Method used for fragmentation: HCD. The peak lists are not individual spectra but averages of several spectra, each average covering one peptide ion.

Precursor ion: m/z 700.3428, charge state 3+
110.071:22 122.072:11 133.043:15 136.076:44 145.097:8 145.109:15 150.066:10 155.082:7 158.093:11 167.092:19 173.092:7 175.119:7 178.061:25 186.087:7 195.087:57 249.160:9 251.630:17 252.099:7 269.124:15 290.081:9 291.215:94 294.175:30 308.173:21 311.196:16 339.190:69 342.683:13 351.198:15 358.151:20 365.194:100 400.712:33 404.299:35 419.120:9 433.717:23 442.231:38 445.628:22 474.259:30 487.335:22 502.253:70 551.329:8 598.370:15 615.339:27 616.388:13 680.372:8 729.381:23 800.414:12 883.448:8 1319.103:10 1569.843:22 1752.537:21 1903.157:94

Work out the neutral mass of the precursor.
A neutral mass of 2098.007 Da follows from (m/z − 1.00728) × 3.

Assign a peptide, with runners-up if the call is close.
[+144.1021]-GHYLNATAGTC[+57.0215]EEM[+15.9949]IK[+144.1021]
Confidence: firm

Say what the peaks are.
[(110.071, "imm H"), (133.043, "imm C(cam)"), (136.076, "imm Y"), (145.097, "AT-CO internal"), (145.109, "whole tag"), (155.082, "AT-H2O internal"), (158.093, "NA-CO internal"), (173.092, "AT internal"), (186.087, "NA internal"), (251.630, "b3++"), (290.081, "C[+57.0215]E internal"), (291.215, "y1"), (308.173, "b4++"), (311.196, "a2"), (339.190, "b2"), (365.194, "b5++"), (400.712, "b6++"), (404.299, "y2"), (419.120, "C[+57.0215]EE internal"), (442.231, "b7-H2O++"), (474.259, "a3"), (487.335, "y3-CH4SO"), (502.253, "b3"), (551.329, "y3"), (615.339, "b4"), (616.388, "y4-CH4SO"), (680.372, "y4"), (729.381, "b5"), (800.414, "b6"), (883.448, "b7-H2O")]

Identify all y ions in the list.
y1, y2, y3 and y4.

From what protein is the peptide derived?
Ribulose bisphosphate carboxylase large chain (rbcL, O03042), residues 237 to 252; the same sequence is also encoded elsewhere (other genes: 1).

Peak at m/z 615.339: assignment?
mz=615.339; ion=b4; description=the first 4 residues (GHYL), charge 1+